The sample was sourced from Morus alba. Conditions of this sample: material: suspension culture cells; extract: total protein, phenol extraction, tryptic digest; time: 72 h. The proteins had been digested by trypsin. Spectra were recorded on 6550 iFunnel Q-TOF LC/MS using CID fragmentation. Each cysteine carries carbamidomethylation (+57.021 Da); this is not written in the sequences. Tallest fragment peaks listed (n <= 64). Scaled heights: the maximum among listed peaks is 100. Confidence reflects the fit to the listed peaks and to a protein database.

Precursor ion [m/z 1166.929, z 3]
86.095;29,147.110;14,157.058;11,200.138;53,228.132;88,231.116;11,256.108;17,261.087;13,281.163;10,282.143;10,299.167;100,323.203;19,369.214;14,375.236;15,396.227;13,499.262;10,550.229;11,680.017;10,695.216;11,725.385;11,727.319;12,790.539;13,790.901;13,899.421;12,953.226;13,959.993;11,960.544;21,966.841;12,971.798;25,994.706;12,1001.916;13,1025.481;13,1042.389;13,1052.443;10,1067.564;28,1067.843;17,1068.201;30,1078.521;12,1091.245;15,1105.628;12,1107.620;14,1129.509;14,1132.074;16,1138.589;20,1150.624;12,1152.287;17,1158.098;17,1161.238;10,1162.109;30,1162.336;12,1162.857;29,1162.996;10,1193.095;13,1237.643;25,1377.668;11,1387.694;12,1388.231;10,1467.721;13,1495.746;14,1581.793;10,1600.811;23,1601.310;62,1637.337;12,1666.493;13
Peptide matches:
- NLAPISEGGGEPPKGSLGWAIDMNFGSLESLVQK, 90%
Formula: C155H244N40O50S
Cleavages seen: 10 of 33
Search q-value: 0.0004
Protein match: Superoxide dismutase (L484_011225, W9RUJ9)
Residues whose order the peaks leave open: N1-L2, S6-E7, G8-E11, P12-A20, D22-N24, G26-K34
Peak assignments:
  960.544 y9
  1107.620 y10
  1467.721 y13
  790.901 y14(2+)
  1237.643 y23(2+)
  1387.694 y27(2+)
  1495.746 y29(2+)
  1600.811 y31(2+)
  228.132 b2
  299.167 b3
  396.227 b4
  725.385 b7
  1025.481 b11
  959.993 b20(2+)
  1132.074 y21-17(2+)
  281.163 b3-18
  282.143 b3-17
  200.138 a2
  1161.238 prec-17(3+)
  369.214 int APIS
  86.095 imm(L/I)
  1601.310 y31(2+) 13C